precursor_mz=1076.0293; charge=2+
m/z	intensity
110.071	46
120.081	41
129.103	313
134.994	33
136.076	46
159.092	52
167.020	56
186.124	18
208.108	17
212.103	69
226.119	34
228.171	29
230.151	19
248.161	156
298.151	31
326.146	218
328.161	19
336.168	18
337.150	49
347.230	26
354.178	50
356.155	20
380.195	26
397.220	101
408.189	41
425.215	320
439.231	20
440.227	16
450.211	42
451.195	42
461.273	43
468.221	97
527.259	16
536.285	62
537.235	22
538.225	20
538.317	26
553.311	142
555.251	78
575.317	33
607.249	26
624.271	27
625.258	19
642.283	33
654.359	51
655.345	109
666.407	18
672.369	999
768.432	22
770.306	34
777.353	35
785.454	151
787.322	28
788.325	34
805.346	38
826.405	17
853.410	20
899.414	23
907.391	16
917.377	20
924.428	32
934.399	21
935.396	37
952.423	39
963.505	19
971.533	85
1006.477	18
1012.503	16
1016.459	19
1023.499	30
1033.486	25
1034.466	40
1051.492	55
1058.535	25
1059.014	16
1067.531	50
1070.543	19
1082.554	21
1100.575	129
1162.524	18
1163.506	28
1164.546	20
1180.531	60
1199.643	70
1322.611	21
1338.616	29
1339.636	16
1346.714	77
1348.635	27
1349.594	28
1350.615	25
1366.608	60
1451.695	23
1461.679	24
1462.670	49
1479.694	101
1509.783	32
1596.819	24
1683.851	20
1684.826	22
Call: [Gln->pyro-Glu]-QNKNSSYFVEWIPNNVKT
Estimated confidence: near certain
Modifications: cyclisation to pyroglutamate on the N-terminus
Precursor error: +0.4 ppm
Bonds covered: 14 of 17
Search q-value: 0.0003
Order not shown by the fragments: Q1-K3, K17-T18
Matched peaks: y6 at 672.369, internal-PNNV at 425.215, internal-PNN at 326.146, y2 at 248.161, y7 at 785.454, internal-PNNVK at 553.311, y9 at 1100.575, y6-NH3 at 655.345, b12 at 1479.694, b4 at 468.221, y8 at 971.533, b5 at 555.251, y11 at 1346.714, y10 at 1199.643, internal-PN at 212.103, b10 at 1180.531, b11 at 1366.608, b9 at 1051.492, W immonium at 159.092, y6-H2O at 654.359, b3 at 354.178, b12-NH3 at 1462.670, b3-NH3 at 337.150, Y immonium at 136.076, y4 at 461.273, b4-H2O at 450.211, b4-NH3 at 451.195, F immonium at 120.081, b9-NH3 at 1034.466, b8 at 952.423, b7 at 805.346, b8-NH3 at 935.396, a7 at 777.353, b7-NH3 at 788.325, y5 at 575.317, b6 at 642.283, a8 at 924.428, y12 at 1509.783, a11 at 1338.616, internal-VK at 228.171, b11-NH3 at 1349.594, b10-NH3 at 1163.506, b6-H2O at 624.271, y3 at 347.230, y13 at 1596.819, b12-H2O at 1461.679, a12 at 1451.695, y7-NH3 at 768.432, internal-IPNN at 439.231, y14 at 1683.851, b5-NH3 at 538.225, internal-NNV at 328.161, b6-NH3 at 625.258, y2-H2O at 230.151, b10-H2O at 1162.524, b3-H2O at 336.168, a4 at 440.227, a5 at 527.259

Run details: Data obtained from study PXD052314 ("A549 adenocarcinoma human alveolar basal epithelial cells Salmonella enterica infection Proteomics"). Organisms in this study: Escherichia coli and Homo sapiens. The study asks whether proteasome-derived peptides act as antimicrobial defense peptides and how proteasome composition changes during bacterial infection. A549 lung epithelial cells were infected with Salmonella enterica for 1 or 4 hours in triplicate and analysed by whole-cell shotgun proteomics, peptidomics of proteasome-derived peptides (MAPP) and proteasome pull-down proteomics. Conditions of this sample: strain: A549; material: cells. The experiment did not involve protease digestion of the sample. Acquisition: HCD on Orbitrap Exploris 480.